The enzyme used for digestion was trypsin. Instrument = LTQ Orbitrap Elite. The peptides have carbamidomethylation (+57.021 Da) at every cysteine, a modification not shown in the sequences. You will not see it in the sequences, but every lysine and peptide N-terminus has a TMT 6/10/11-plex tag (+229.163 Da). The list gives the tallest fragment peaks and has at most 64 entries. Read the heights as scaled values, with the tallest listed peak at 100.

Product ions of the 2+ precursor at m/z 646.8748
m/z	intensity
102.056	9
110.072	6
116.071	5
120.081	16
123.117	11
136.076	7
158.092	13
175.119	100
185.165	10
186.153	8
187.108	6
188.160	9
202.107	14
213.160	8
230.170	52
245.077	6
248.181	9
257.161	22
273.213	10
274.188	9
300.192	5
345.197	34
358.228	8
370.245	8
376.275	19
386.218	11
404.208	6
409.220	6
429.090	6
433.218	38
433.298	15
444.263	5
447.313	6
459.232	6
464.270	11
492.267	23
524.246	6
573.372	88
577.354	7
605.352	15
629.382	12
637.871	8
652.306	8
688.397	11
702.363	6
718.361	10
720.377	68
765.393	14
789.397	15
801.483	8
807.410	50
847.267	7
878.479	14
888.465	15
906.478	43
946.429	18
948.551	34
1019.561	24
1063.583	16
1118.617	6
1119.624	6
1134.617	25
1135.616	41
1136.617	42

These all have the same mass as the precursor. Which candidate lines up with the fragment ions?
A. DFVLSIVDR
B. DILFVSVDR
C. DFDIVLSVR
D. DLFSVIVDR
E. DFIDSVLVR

Answer: E, DFIDSVLVR.

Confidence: 0.99
Fragment annotation:
ion	m/z
y(1)	175.119
y(5)	573.372
b(4)	720.377
tag ion	230.170
b(5)	807.410
b(6)	906.478
y(8)	948.551
b(1)	345.197
b(7)	1019.561
b(2)	492.267
y(2)-NH3	257.161
imm(F)	120.081
b(6)-H2O	888.465
b(3)	605.352
b(5)-H2O	789.397
a(6)	878.479
y(1)-NH3	158.092
y(6)	688.397
a(2)	464.270
VL-CO internal	185.165
y(2)	274.188
y(3)-NH3	370.245
precursor-H2O++	637.871
VL internal	213.160
y(7)	801.483
a(3)	577.354
SV internal	187.108
b(4)-H2O	702.363
SVL internal	300.192